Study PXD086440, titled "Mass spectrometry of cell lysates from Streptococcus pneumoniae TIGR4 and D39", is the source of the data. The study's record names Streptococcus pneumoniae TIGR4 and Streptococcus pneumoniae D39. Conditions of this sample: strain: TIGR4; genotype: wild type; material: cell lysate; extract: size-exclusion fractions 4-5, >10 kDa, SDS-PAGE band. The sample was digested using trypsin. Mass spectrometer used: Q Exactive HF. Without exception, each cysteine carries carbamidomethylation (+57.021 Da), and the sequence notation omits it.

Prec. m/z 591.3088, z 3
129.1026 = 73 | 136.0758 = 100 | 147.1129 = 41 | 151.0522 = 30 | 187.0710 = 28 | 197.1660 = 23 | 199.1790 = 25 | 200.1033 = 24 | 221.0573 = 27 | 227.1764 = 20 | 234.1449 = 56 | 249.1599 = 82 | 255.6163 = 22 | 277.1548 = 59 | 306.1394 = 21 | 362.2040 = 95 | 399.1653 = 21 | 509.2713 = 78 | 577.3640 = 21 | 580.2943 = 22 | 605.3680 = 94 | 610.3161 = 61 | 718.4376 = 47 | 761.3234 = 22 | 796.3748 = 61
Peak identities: 147.11 y1 +K, 234.14 y2 +S, 362.20 y4 +GA, 509.27 y5 +F, 610.32 y6 +T, 796.37 y8 +GE, 605.37 b5, 718.44 b6 +I, 129.10 y1-H2O, 187.07 int(EG), 199.18 int(LI-CO), 227.18 int(LI), 136.08 imm Y
Likeliest peptide: KVYTLIEEGETFGASK
Est. probability: 0.99
PTMs: none
Formula: C80H126N18O27
Cleavages seen: 8 of 15
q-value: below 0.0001
From protein: Oligoendopeptidase F, putative (SPD_1571, A0A0H2ZPT7)
Protein positions: 465-480
Organism: Streptococcus pneumoniae
Neutral mass: 1770.905 Da
Stretches of unproven order: K1-L5, G9-E10, G13-A14